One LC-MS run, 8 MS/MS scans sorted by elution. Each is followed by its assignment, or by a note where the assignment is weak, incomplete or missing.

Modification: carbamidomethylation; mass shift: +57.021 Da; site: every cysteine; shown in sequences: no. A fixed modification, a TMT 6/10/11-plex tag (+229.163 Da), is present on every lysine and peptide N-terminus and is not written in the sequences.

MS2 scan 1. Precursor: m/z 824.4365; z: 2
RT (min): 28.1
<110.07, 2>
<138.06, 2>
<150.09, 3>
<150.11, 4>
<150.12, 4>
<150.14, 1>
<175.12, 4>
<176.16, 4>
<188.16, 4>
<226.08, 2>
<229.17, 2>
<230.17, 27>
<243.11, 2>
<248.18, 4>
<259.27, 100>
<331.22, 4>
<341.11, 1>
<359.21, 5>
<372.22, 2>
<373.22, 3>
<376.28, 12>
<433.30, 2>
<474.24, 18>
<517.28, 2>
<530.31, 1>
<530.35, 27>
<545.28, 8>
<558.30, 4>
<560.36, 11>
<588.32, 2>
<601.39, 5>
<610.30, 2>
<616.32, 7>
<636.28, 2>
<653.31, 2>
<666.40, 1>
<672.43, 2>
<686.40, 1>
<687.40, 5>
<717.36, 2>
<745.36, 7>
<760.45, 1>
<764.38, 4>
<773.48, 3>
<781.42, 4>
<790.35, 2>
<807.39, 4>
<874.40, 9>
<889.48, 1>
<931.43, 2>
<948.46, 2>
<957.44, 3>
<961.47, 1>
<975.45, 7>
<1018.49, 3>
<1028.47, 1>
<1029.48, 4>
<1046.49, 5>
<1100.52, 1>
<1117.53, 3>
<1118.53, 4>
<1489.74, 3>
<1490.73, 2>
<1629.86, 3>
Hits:
1. EDAAEETAAPGK as its M+1 isotope, confident
Modifications: only the fixed ones
Elemental formula: C64[13C]8H117N15[15N]2O26
Observed mass: 1646.858 Da (M+1 peak)
Fragment ions:
<110.07, 2> (none)
<138.06, 2> (none)
<150.09, 3> (none)
<150.11, 4> (none)
<150.12, 4> (none)
<150.14, 1> (none)
<175.12, 4> (none)
<176.16, 4> (none)
<188.16, 4> (none)
<226.08, 2> (none)
<229.17, 2> (none)
<230.17, 27> (tag ion)
<243.11, 2> (none)
<248.18, 4> (none)
<259.27, 100> (none)
<331.22, 4> (a1)
<341.11, 1> (none)
<359.21, 5> (b1)
<372.22, 2> (none)
<373.22, 3> (none)
<376.28, 12> (y1)
<433.30, 2> (y2)
<474.24, 18> (b2)
<517.28, 2> (a3)
<530.31, 1> (none)
<530.35, 27> (y3)
<545.28, 8> (b3)
<558.30, 4> (none)
<560.36, 11> (none)
<588.32, 2> (a4)
<601.39, 5> (y4)
<610.30, 2> (none)
<616.32, 7> (b4)
<636.28, 2> (none)
<653.31, 2> (none)
<666.40, 1> (none)
<672.43, 2> (y5)
<686.40, 1> (none)
<687.40, 5> (none)
<717.36, 2> (a5)
<745.36, 7> (b5)
<760.45, 1> (none)
<764.38, 4> (none)
<773.48, 3> (y6)
<781.42, 4> (none)
<790.35, 2> (none)
<807.39, 4> (none)
<874.40, 9> (b6)
<889.48, 1> (none)
<931.43, 2> (none)
<948.46, 2> (none)
<957.44, 3> (b7-H2O)
<961.47, 1> (none)
<975.45, 7> (b7)
<1018.49, 3> (a8)
<1028.47, 1> (b8-H2O)
<1029.48, 4> (b8-H2O isotope)
<1046.49, 5> (b8)
<1100.52, 1> (none)
<1117.53, 3> (b9)
<1118.53, 4> (b9 isotope)
<1489.74, 3> (none)
<1490.73, 2> (none)
<1629.86, 3> (none)

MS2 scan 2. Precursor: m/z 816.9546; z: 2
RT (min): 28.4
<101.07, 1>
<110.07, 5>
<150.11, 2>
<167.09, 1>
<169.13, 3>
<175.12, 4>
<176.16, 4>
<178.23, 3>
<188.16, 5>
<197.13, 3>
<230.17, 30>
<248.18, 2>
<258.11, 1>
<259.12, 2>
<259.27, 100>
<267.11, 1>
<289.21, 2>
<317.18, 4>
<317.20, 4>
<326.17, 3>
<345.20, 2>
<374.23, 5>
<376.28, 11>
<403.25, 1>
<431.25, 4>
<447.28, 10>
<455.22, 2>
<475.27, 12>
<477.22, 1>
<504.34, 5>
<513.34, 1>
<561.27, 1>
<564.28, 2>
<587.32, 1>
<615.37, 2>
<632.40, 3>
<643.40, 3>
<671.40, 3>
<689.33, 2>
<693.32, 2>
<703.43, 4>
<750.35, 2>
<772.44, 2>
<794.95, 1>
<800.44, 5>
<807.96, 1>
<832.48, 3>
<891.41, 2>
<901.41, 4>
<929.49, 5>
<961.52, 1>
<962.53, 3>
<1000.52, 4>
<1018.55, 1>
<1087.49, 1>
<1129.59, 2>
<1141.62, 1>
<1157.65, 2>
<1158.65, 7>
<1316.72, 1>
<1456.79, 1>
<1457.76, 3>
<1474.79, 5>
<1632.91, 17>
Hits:
1. SGTPVEEAQQK as its M+1 isotope, confident
Modifications: only the fixed ones
Elemental formula: C64[13C]8H120N16[15N]2O24
Observed mass: 1631.895 Da (M+1 peak)
Fragment ions:
<101.07, 1> (imm(Q))
<110.07, 5> (none)
<150.11, 2> (none)
<167.09, 1> (none)
<169.13, 3> (none)
<175.12, 4> (none)
<176.16, 4> (none)
<178.23, 3> (none)
<188.16, 5> (none)
<197.13, 3> (none)
<230.17, 30> (tag ion)
<248.18, 2> (none)
<258.11, 1> (none)
<259.12, 2> (none)
<259.27, 100> (none)
<267.11, 1> (none)
<289.21, 2> (a1)
<317.18, 4> (none)
<317.20, 4> (b1)
<326.17, 3> (int(PVE))
<345.20, 2> (none)
<374.23, 5> (b2)
<376.28, 11> (y1)
<403.25, 1> (none)
<431.25, 4> (none)
<447.28, 10> (a3)
<455.22, 2> (int(PVEE))
<475.27, 12> (b3)
<477.22, 1> (none)
<504.34, 5> (y2)
<513.34, 1> (none)
<561.27, 1> (none)
<564.28, 2> (none)
<587.32, 1> (none)
<615.37, 2> (y3-NH3)
<632.40, 3> (y3)
<643.40, 3> (a5)
<671.40, 3> (b5)
<689.33, 2> (none)
<693.32, 2> (none)
<703.43, 4> (y4)
<750.35, 2> (none)
<772.44, 2> (a6)
<794.95, 1> (none)
<800.44, 5> (b6)
<807.96, 1> (none)
<832.48, 3> (y5)
<891.41, 2> (none)
<901.41, 4> (none)
<929.49, 5> (b7)
<961.52, 1> (y6)
<962.53, 3> (y6 isotope)
<1000.52, 4> (b8)
<1018.55, 1> (none)
<1087.49, 1> (none)
<1129.59, 2> (none)
<1141.62, 1> (none)
<1157.65, 2> (y8)
<1158.65, 7> (y8 isotope)
<1316.72, 1> (none)
<1456.79, 1> (none)
<1457.76, 3> (none)
<1474.79, 5> (none)
<1632.91, 17> (none)

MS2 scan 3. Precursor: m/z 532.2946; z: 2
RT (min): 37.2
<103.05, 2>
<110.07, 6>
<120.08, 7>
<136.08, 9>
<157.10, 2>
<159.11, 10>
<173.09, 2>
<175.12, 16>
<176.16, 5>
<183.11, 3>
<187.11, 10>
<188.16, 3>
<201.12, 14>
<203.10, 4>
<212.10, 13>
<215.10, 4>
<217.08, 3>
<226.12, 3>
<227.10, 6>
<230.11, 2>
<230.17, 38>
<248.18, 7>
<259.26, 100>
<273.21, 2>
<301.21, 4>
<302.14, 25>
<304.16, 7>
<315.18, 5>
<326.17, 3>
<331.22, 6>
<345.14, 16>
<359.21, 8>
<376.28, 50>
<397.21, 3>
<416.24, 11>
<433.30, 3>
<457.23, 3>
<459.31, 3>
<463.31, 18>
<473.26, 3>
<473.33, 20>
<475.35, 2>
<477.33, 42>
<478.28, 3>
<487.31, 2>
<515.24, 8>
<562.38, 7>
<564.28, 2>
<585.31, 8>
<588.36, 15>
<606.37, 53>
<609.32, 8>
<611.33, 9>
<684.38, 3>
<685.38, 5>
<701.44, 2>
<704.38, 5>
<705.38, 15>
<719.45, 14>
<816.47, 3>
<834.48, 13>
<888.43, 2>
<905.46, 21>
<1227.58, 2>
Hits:
1. EPEVFGR as its M+1 isotope, likely
Observed mass: 1062.575 Da (M+1 peak)
Fragment ions:
<103.05, 2> (none)
<110.07, 6> (none)
<120.08, 7> (imm(F))
<136.08, 9> (none)
<157.10, 2> (none)
<159.11, 10> (none)
<173.09, 2> (none)
<175.12, 16> (y1)
<176.16, 5> (none)
<183.11, 3> (none)
<187.11, 10> (none)
<188.16, 3> (none)
<201.12, 14> (none)
<203.10, 4> (none)
<212.10, 13> (none)
<215.10, 4> (none)
<217.08, 3> (none)
<226.12, 3> (none)
<227.10, 6> (none)
<230.11, 2> (none)
<230.17, 38> (tag ion)
<248.18, 7> (none)
<259.26, 100> (none)
<273.21, 2> (none)
<301.21, 4> (none)
<302.14, 25> (none)
<304.16, 7> (y5²⁺)
<315.18, 5> (none)
<326.17, 3> (none)
<331.22, 6> (a1)
<345.14, 16> (none)
<359.21, 8> (b1)
<376.28, 50> (none)
<397.21, 3> (none)
<416.24, 11> (none)
<433.30, 3> (none)
<457.23, 3> (none)
<459.31, 3> (none)
<463.31, 18> (none)
<473.26, 3> (none)
<473.33, 20> (none)
<475.35, 2> (none)
<477.33, 42> (none)
<478.28, 3> (y4)
<487.31, 2> (none)
<515.24, 8> (none)
<562.38, 7> (none)
<564.28, 2> (none)
<585.31, 8> (b3)
<588.36, 15> (none)
<606.37, 53> (none)
<609.32, 8> (none)
<611.33, 9> (none)
<684.38, 3> (b4)
<685.38, 5> (b4 isotope)
<701.44, 2> (none)
<704.38, 5> (y6)
<705.38, 15> (y6 isotope)
<719.45, 14> (none)
<816.47, 3> (none)
<834.48, 13> (none)
<888.43, 2> (none)
<905.46, 21> (none)
<1227.58, 2> (none)

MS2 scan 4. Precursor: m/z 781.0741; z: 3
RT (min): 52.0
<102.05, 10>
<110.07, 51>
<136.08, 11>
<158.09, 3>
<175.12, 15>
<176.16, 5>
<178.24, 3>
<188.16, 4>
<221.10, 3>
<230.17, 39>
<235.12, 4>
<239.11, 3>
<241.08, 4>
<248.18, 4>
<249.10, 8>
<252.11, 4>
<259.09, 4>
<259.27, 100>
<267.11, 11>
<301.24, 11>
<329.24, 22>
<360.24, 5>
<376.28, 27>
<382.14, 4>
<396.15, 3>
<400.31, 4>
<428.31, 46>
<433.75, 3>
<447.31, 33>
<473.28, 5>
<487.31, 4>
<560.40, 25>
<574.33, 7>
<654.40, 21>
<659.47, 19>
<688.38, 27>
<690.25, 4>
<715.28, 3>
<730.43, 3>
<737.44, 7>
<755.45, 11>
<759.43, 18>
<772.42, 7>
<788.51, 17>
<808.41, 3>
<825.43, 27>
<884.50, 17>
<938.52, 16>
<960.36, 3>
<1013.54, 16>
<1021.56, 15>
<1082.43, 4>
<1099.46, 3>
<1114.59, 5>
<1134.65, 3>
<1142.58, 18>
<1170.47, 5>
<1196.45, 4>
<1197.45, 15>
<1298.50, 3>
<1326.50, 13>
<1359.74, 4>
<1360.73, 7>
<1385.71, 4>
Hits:
1. VVPETEEEIM[Oxidation]LHNTAVQR as its M+1 isotope, confident
Modifications: oxidation on M10
Elemental formula: C97[13C]4H167N26[15N]O34S
Observed mass: 2340.200 Da (M+1 peak)
Fragment ions:
<102.05, 10> (imm(E))
<110.07, 51> (imm(H))
<136.08, 11> (none)
<158.09, 3> (y1-NH3)
<175.12, 15> (y1)
<176.16, 5> (none)
<178.24, 3> (none)
<188.16, 4> (none)
<221.10, 3> (none)
<230.17, 39> (tag ion)
<235.12, 4> (none)
<239.11, 3> (none)
<241.08, 4> (int(EE-H2O))
<248.18, 4> (none)
<249.10, 8> (none)
<252.11, 4> (int(HN))
<259.09, 4> (int(EE))
<259.27, 100> (none)
<267.11, 11> (none)
<301.24, 11> (a1)
<329.24, 22> (b1)
<360.24, 5> (none)
<376.28, 27> (none)
<382.14, 4> (none)
<396.15, 3> (none)
<400.31, 4> (a2)
<428.31, 46> (b2)
<433.75, 3> (none)
<447.31, 33> (none)
<473.28, 5> (y4)
<487.31, 4> (none)
<560.40, 25> (none)
<574.33, 7> (y5)
<654.40, 21> (b4)
<659.47, 19> (none)
<688.38, 27> (y6)
<690.25, 4> (none)
<715.28, 3> (int(PETEEE))
<730.43, 3> (none)
<737.44, 7> (b5-H2O)
<755.45, 11> (b5)
<759.43, 18> (none)
<772.42, 7> (none)
<788.51, 17> (none)
<808.41, 3> (y7-NH3)
<825.43, 27> (y7)
<884.50, 17> (b6)
<938.52, 16> (y8)
<960.36, 3> (none)
<1013.54, 16> (b7)
<1021.56, 15> (y9-CH4SO)
<1082.43, 4> (none)
<1099.46, 3> (none)
<1114.59, 5> (a8)
<1134.65, 3> (none)
<1142.58, 18> (b8)
<1170.47, 5> (none)
<1196.45, 4> (none)
<1197.45, 15> (none)
<1298.50, 3> (none)
<1326.50, 13> (none)
<1359.74, 4> (none)
<1360.73, 7> (none)
<1385.71, 4> (none)

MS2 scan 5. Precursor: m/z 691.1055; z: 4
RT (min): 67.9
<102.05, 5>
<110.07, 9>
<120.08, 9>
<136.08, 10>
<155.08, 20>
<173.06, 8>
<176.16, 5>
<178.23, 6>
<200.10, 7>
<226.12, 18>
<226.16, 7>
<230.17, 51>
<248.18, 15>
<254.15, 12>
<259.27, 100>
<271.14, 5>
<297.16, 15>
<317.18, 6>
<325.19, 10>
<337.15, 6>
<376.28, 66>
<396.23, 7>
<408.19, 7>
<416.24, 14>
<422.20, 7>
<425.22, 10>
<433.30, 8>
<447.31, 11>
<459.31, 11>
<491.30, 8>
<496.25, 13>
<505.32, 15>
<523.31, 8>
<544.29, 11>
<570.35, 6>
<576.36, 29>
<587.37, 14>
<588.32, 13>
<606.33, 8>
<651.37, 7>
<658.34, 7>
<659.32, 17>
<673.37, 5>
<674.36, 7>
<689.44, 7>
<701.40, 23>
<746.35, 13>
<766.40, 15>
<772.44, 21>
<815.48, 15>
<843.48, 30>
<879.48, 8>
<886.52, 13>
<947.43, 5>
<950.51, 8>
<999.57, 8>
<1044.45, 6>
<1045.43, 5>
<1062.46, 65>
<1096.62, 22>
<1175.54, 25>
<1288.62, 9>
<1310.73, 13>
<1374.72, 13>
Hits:
1. AN[Deamidated]QN[Deamidated]SSNDLLVPGAAQAIDQM[Oxidation]K, probable
Modifications: deamidation on N2, deamidation on N4 and oxidation on M21
Elemental formula: C110[13C]8H195N29[15N]2O42S
Precursor mass error: -2.8 ppm
Observed mass: 2760.393 Da
Fragment ions:
<102.05, 5> (none)
<110.07, 9> (none)
<120.08, 9> (none)
<136.08, 10> (none)
<155.08, 20> (none)
<173.06, 8> (none)
<176.16, 5> (none)
<178.23, 6> (none)
<200.10, 7> (int(GAA))
<226.12, 18> (int(PGA))
<226.16, 7> (none)
<230.17, 51> (tag ion)
<248.18, 15> (none)
<254.15, 12> (int(VPG))
<259.27, 100> (none)
<271.14, 5> (int(AAQ))
<297.16, 15> (int(PGAA))
<317.18, 6> (none)
<325.19, 10> (int(VPGA))
<337.15, 6> (none)
<376.28, 66> (y1)
<396.23, 7> (none)
<408.19, 7> (none)
<416.24, 14> (b2)
<422.20, 7> (none)
<425.22, 10> (int(PGAAQ))
<433.30, 8> (none)
<447.31, 11> (none)
<459.31, 11> (y2-CH4SO)
<491.30, 8> (none)
<496.25, 13> (int(PGAAQA))
<505.32, 15> (none)
<523.31, 8> (y2)
<544.29, 11> (b3)
<570.35, 6> (none)
<576.36, 29> (none)
<587.37, 14> (y3-CH4SO)
<588.32, 13> (none)
<606.33, 8> (none)
<651.37, 7> (y3)
<658.34, 7> (none)
<659.32, 17> (b4)
<673.37, 5> (none)
<674.36, 7> (none)
<689.44, 7> (none)
<701.40, 23> (none)
<746.35, 13> (b5)
<766.40, 15> (y4)
<772.44, 21> (none)
<815.48, 15> (y5-CH4SO)
<843.48, 30> (none)
<879.48, 8> (y5)
<886.52, 13> (y6-CH4SO)
<947.43, 5> (b7)
<950.51, 8> (y6)
<999.57, 8> (none)
<1044.45, 6> (b8-H2O)
<1045.43, 5> (b8-NH3)
<1062.46, 65> (b8)
<1096.62, 22> (none)
<1175.54, 25> (b9)
<1288.62, 9> (b10)
<1310.73, 13> (y11-CH4SO)
<1374.72, 13> (y11)

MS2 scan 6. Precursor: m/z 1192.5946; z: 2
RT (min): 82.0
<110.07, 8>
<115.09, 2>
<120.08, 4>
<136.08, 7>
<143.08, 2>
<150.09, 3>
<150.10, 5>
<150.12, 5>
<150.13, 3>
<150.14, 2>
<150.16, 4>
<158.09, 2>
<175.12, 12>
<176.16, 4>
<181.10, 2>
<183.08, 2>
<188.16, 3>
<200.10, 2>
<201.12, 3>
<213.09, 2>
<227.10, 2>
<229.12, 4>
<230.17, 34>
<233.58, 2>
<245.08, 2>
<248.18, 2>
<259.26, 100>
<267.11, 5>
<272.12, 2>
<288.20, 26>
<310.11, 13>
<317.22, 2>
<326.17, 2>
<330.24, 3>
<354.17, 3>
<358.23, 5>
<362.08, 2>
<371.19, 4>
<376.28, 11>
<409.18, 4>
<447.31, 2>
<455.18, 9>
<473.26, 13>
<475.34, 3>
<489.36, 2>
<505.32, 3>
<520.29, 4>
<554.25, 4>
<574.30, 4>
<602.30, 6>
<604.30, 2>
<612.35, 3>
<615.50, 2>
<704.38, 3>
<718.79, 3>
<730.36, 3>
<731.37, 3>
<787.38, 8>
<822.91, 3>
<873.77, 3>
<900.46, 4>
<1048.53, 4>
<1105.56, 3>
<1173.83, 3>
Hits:
1. QDEQGLFGIVQGGEYEDLR as its M+2 isotope, probable
Modifications: only the fixed ones
Elemental formula: C101[13C]4H161N26[15N]O36
Observed mass: 2383.175 Da (M+2 peak)
Fragment ions:
<110.07, 8> (none)
<115.09, 2> (none)
<120.08, 4> (imm(F))
<136.08, 7> (imm(Y))
<143.08, 2> (none)
<150.09, 3> (none)
<150.10, 5> (none)
<150.12, 5> (none)
<150.13, 3> (none)
<150.14, 2> (none)
<150.16, 4> (none)
<158.09, 2> (y1-NH3)
<175.12, 12> (y1)
<176.16, 4> (none)
<181.10, 2> (none)
<183.08, 2> (none)
<188.16, 3> (none)
<200.10, 2> (none)
<201.12, 3> (none)
<213.09, 2> (none)
<227.10, 2> (none)
<229.12, 4> (none)
<230.17, 34> (tag ion)
<233.58, 2> (none)
<245.08, 2> (none)
<248.18, 2> (none)
<259.26, 100> (none)
<267.11, 5> (none)
<272.12, 2> (none)
<288.20, 26> (y2)
<310.11, 13> (none)
<317.22, 2> (none)
<326.17, 2> (none)
<330.24, 3> (a1)
<354.17, 3> (none)
<358.23, 5> (b1)
<362.08, 2> (none)
<371.19, 4> (none)
<376.28, 11> (none)
<409.18, 4> (none)
<447.31, 2> (none)
<455.18, 9> (none)
<473.26, 13> (b2)
<475.34, 3> (none)
<489.36, 2> (none)
<505.32, 3> (none)
<520.29, 4> (none)
<554.25, 4> (none)
<574.30, 4> (a3)
<602.30, 6> (b3)
<604.30, 2> (none)
<612.35, 3> (none)
<615.50, 2> (none)
<704.38, 3> (none)
<718.79, 3> (none)
<730.36, 3> (b4)
<731.37, 3> (none)
<787.38, 8> (b5)
<822.91, 3> (none)
<873.77, 3> (none)
<900.46, 4> (b6)
<1048.53, 4> (none)
<1105.56, 3> (none)
<1173.83, 3> (none)

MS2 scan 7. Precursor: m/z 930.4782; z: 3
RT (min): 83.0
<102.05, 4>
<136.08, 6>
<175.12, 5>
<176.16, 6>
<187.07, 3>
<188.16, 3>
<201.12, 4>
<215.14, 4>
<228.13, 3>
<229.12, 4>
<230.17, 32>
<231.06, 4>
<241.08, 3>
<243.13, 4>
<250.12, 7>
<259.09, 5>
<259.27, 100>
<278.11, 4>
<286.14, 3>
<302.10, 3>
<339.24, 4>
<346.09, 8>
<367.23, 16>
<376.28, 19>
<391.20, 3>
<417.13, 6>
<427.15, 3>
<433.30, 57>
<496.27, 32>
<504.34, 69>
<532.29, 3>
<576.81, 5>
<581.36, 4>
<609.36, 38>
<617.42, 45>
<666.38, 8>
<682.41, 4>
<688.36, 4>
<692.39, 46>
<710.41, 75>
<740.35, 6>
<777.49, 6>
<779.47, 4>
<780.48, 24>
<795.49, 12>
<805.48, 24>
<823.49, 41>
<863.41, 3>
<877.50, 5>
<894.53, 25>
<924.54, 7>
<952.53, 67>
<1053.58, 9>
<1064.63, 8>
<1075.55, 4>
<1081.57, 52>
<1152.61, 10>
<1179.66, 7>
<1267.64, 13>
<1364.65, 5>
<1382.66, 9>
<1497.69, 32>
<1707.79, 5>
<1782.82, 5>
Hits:
1. HELTIEEADN[Deamidated]DLDGLNYLAGK, confident
Modifications: deamidation on N10
Elemental formula: C116[13C]8H195N27[15N]2O43
Precursor mass error: -1.6 ppm
Observed mass: 2788.413 Da
Fragment ions:
<102.05, 4> (imm(E))
<136.08, 6> (imm(Y))
<175.12, 5> (none)
<176.16, 6> (none)
<187.07, 3> (int(AD))
<188.16, 3> (none)
<201.12, 4> (int(DL-CO))
<215.14, 4> (int(LT))
<228.13, 3> (int(LN))
<229.12, 4> (int(DL))
<230.17, 32> (tag ion)
<231.06, 4> (int(DN[Deamidated]))
<241.08, 3> (int(EE-H2O))
<243.13, 4> (int(EL))
<250.12, 7> (int(NY-CO))
<259.09, 5> (int(EE))
<259.27, 100> (none)
<278.11, 4> (int(NY))
<286.14, 3> (int(LDG))
<302.10, 3> (int(ADN[Deamidated]))
<339.24, 4> (a1)
<346.09, 8> (int(DN[Deamidated]D))
<367.23, 16> (b1)
<376.28, 19> (y1)
<391.20, 3> (int(LNY))
<417.13, 6> (int(ADN[Deamidated]D))
<427.15, 3> (none)
<433.30, 57> (y2)
<496.27, 32> (b2)
<504.34, 69> (y3)
<532.29, 3> (b7-H2O²⁺)
<576.81, 5> (b8²⁺)
<581.36, 4> (a3)
<609.36, 38> (b3)
<617.42, 45> (y4)
<666.38, 8> (none)
<682.41, 4> (a4)
<688.36, 4> (none)
<692.39, 46> (b4-H2O)
<710.41, 75> (b4)
<740.35, 6> (b11-H2O²⁺)
<777.49, 6> (none)
<779.47, 4> (none)
<780.48, 24> (y5)
<795.49, 12> (a5)
<805.48, 24> (b5-H2O)
<823.49, 41> (b5)
<863.41, 3> (b13²⁺)
<877.50, 5> (y6-NH3)
<894.53, 25> (y6)
<924.54, 7> (a6)
<952.53, 67> (b6)
<1053.58, 9> (a7)
<1064.63, 8> (y8)
<1075.55, 4> (none)
<1081.57, 52> (b7)
<1152.61, 10> (b8)
<1179.66, 7> (y9)
<1267.64, 13> (b9)
<1364.65, 5> (b10-H2O)
<1382.66, 9> (b10)
<1497.69, 32> (b11)
<1707.79, 5> (b13-H2O)
<1782.82, 5> (b14)

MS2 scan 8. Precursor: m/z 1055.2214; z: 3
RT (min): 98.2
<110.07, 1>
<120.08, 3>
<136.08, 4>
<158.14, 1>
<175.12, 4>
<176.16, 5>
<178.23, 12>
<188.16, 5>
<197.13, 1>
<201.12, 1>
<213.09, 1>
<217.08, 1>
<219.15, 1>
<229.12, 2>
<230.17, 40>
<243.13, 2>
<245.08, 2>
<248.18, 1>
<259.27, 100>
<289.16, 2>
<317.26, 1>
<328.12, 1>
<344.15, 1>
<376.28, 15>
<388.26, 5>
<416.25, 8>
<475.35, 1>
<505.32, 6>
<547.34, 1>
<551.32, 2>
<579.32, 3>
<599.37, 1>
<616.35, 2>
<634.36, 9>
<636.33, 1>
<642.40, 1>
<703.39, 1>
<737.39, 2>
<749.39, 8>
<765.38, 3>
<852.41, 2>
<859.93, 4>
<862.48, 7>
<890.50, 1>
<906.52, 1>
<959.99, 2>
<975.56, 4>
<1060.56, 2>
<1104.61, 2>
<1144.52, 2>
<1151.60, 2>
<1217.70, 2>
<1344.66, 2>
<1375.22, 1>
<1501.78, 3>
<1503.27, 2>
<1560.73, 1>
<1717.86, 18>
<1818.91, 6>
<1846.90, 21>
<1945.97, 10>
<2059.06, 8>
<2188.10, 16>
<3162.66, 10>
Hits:
1. WYGESYEKTDEVLEIIDEEK as its M+1 isotope, confident
Modifications: only the fixed ones
Elemental formula: C135[13C]12H223N26[15N]3O47
Observed mass: 3162.642 Da (M+1 peak)
Fragment ions:
<110.07, 1> (none)
<120.08, 3> (none)
<136.08, 4> (imm(Y))
<158.14, 1> (none)
<175.12, 4> (none)
<176.16, 5> (none)
<178.23, 12> (none)
<188.16, 5> (none)
<197.13, 1> (none)
<201.12, 1> (int(EV-CO))
<213.09, 1> (none)
<217.08, 1> (int(ES))
<219.15, 1> (none)
<229.12, 2> (int(EV))
<230.17, 40> (tag ion)
<243.13, 2> (int(LE))
<245.08, 2> (int(DE))
<248.18, 1> (none)
<259.27, 100> (none)
<289.16, 2> (none)
<317.26, 1> (none)
<328.12, 1> (none)
<344.15, 1> (int(DEV))
<376.28, 15> (y1)
<388.26, 5> (a1)
<416.25, 8> (b1)
<475.35, 1> (none)
<505.32, 6> (y2)
<547.34, 1> (none)
<551.32, 2> (a2)
<579.32, 3> (b2)
<599.37, 1> (none)
<616.35, 2> (y3-H2O)
<634.36, 9> (y3)
<636.33, 1> (b3)
<642.40, 1> (none)
<703.39, 1> (int(EKTD))
<737.39, 2> (a4)
<749.39, 8> (y4)
<765.38, 3> (b4)
<852.41, 2> (b5)
<859.93, 4> (none)
<862.48, 7> (y5)
<890.50, 1> (none)
<906.52, 1> (none)
<959.99, 2> (none)
<975.56, 4> (y6)
<1060.56, 2> (none)
<1104.61, 2> (y7)
<1144.52, 2> (b7)
<1151.60, 2> (none)
<1217.70, 2> (y8)
<1344.66, 2> (none)
<1375.22, 1> (none)
<1501.78, 3> (b8)
<1503.27, 2> (none)
<1560.73, 1> (none)
<1717.86, 18> (b10)
<1818.91, 6> (a11)
<1846.90, 21> (b11)
<1945.97, 10> (b12)
<2059.06, 8> (b13)
<2188.10, 16> (b14)
<3162.66, 10> (parent)

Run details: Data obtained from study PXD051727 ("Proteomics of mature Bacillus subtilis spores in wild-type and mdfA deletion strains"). Species: Bacillus subtilis PY79. Digestion of the proteins employed trypsin. Data were collected on Orbitrap Fusion.